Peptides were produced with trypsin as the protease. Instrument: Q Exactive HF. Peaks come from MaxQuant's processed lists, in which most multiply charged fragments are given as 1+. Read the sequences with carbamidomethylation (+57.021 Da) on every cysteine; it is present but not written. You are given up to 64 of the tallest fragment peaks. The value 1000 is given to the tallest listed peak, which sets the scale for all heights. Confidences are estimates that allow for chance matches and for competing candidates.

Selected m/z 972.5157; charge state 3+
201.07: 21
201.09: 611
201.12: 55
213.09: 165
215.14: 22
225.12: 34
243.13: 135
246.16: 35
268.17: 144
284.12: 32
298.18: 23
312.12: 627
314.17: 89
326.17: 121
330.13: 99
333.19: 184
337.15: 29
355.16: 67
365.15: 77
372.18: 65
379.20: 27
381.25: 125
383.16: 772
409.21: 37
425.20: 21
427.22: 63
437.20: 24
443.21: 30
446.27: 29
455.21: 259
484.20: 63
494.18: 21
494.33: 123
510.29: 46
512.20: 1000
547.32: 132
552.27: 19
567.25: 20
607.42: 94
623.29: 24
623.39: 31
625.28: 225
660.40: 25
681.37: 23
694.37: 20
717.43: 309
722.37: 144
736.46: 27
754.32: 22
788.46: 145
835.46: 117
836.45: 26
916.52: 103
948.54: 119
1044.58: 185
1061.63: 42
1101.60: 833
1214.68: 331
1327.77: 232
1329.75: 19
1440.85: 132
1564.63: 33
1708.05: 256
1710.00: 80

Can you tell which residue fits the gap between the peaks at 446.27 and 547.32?
A gap of 101.05 fits threonine (T), residue mass 101.05.

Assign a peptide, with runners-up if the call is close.
(pyro)-QAEAELEPDIEPAVLILGAGQAGLTISAR
Probability: 0.99

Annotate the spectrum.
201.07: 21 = ?
201.09: 611 = internal AE
201.12: 55 = internal IS
213.09: 165 = internal PD
215.14: 22 = internal LT
225.12: 34 = internal EL-H2O
243.13: 135 = internal EL
246.16: 35 = y2+
268.17: 144 = internal PAV
284.12: 32 = a3+
298.18: 23 = ?
312.12: 627 = b3+
314.17: 89 = internal AEL
326.17: 121 = internal PDI
330.13: 99 = internal EAE
333.19: 184 = y3+
337.15: 29 = ?
355.16: 67 = a4+
365.15: 77 = b4-H2O+
372.18: 65 = internal ELE
379.20: 27 = ?
381.25: 125 = internal PAVL
383.16: 772 = b4+
409.21: 37 = ?
425.20: 21 = ?
427.22: 63 = ?
437.20: 24 = ?
443.21: 30 = internal EAEL
446.27: 29 = y4+
455.21: 259 = internal LEPD
484.20: 63 = a5+
494.18: 21 = b5-H2O+
494.33: 123 = internal PAVLI
510.29: 46 = ?
512.20: 1000 = b5+
547.32: 132 = y5+
552.27: 19 = internal PDIEP
567.25: 20 = ?
607.42: 94 = internal PAVLIL
623.29: 24 = ?
623.39: 31 = ?
625.28: 225 = b6+
660.40: 25 = y6+
681.37: 23 = ?
694.37: 20 = ?
717.43: 309 = y7+
722.37: 144 = ?
736.46: 27 = ?
754.32: 22 = b7+
788.46: 145 = y8+
835.46: 117 = ?
836.45: 26 = ?
916.52: 103 = y9+
948.54: 119 = ?
1044.58: 185 = y11+
1061.63: 42 = ?
1101.60: 833 = y12+
1214.68: 331 = y13+
1327.77: 232 = y14+
1329.75: 19 = ?
1440.85: 132 = y15+
1564.63: 33 = ?
1708.05: 256 = ?
1710.00: 80 = ?

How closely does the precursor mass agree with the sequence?
Calculated m/z: 972.5169; error: -1.2 ppm.